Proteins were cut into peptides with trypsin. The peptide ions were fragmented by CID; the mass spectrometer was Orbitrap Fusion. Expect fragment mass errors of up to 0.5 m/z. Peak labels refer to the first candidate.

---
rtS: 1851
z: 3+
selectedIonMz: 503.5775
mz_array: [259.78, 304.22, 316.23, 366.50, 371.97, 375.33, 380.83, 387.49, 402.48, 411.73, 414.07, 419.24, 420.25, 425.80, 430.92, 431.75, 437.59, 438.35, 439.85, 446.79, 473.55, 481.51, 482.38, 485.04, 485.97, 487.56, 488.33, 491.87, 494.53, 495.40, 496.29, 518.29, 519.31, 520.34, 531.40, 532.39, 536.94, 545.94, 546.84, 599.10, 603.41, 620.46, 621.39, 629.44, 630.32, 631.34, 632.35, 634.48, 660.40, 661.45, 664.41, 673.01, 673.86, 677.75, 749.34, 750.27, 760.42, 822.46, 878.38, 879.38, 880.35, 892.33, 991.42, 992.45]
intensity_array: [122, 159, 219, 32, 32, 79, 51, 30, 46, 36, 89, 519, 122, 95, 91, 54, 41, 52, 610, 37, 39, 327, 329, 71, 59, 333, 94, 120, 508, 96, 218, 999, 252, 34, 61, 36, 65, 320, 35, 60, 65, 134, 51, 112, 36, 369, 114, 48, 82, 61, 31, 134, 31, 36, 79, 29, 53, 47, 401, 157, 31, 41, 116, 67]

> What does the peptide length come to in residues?
13 residues long.

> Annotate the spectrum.
y2 = 304.22, y3 = 419.24, y4 = 518.29, y4²⁺ = 259.78, y5 = 631.34, y5²⁺ = 316.23, y6 = 760.42, y6²⁺ = 380.83, b6 = 620.46, b7 = 749.34, b7²⁺ = 375.33, b8 = 878.38, b8²⁺ = 439.85, b9 = 991.42, b9²⁺ = 496.29, b10²⁺ = 545.94, b8-H2O²⁺ = 430.92, y3 13C = 420.25, y4 13C = 519.31, b6 13C = 621.39, y5 13C = 632.35, b7 13C = 750.27, b8 13C = 879.38, b9 13C = 992.45

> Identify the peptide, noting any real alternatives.
GVHPDNEEIVDER
Posterior probability: 99%

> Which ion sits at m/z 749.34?
Ion b7 is the peak at m/z 749.34: the first 7 residues (GVHPDNE), charge 1+.

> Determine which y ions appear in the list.
y2, y3, y4, y5 and y6.

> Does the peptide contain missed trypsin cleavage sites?
There are none.